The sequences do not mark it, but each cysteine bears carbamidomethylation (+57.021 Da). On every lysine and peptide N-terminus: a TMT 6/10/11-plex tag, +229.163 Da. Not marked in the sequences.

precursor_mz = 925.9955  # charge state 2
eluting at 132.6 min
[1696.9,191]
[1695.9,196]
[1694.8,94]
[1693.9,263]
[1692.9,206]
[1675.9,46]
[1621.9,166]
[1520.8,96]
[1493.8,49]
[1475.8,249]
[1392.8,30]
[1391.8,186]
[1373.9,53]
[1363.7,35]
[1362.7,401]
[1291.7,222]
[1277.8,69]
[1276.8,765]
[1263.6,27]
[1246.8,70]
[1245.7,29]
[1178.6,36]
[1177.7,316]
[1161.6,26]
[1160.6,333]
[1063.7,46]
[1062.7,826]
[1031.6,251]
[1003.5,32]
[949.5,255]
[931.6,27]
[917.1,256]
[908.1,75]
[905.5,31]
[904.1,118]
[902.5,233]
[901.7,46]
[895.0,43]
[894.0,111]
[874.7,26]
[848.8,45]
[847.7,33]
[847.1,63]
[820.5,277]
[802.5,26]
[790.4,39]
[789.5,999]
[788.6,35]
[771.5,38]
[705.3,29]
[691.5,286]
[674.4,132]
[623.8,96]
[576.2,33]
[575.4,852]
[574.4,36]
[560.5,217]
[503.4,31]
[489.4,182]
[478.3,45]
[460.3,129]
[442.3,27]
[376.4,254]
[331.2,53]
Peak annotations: y1+ 376.4 | y2+ 489.4 | y3+ 560.5 | y4+ 691.5 | y5+ 820.5 | y6+ 949.5 | y7+ 1062.7 | y8+ 1177.7 | y9+ 1276.8 | y10+ 1391.8 | y11+ 1520.8 | b1+ 331.2 | b2+ 460.3 | b3+ 575.4 | b4+ 674.4 | b5+ 789.5 | b6+ 902.5 | b7+ 1031.6 | b8+ 1160.6 | b9+ 1291.7 | b10+ 1362.7 | b11+ 1475.8 | y5-H2O+ 802.5 | y6-H2O+ 931.6 | y10-H2O+ 1373.9 | b2-H2O+ 442.3 | b5-H2O+ 771.5 | a9+ 1263.6 | precursor-H2O++ 917.1 | b3+ isotope 576.2 | b5+ isotope 790.4 | y7+ isotope 1063.7 | b8+ isotope 1161.6 | y8+ isotope 1178.6 | y9+ isotope 1277.8 | b10+ isotope 1363.7 | y10+ isotope 1392.8
Sequences that fit: {"TEDVDIEEMALK": "secure"}
Modifications: only the fixed ones
Intensity explained: 79%
Bond coverage: 11 of 11
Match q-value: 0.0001
From protein: O-phosphoseryl-tRNA(Sec) selenium transferase (SEPSECS, Q9HD40)
Location: 476-487
Order taken from the database: none

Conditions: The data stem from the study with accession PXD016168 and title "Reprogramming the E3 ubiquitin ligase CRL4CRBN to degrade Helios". The biological source of the sample is Homo sapiens. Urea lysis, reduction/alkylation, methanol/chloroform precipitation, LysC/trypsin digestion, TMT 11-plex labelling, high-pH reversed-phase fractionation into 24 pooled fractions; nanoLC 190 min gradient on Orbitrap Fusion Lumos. Recorded for this sample: run type: fraction series; strain: Jurkat; material: cells; health: T-cell acute lymphoblastic leukemia cell line; time: 4 hours; tmt channels: vehicle (DMSO) x3, ALV1 1 µM, ALV2 1 µM; fraction: 8. The proteins underwent trypsin digestion. Instrument: Orbitrap Fusion Lumos; fragmentation: CID. Fragments were measured at unit resolution, so match them within 0.5 m/z.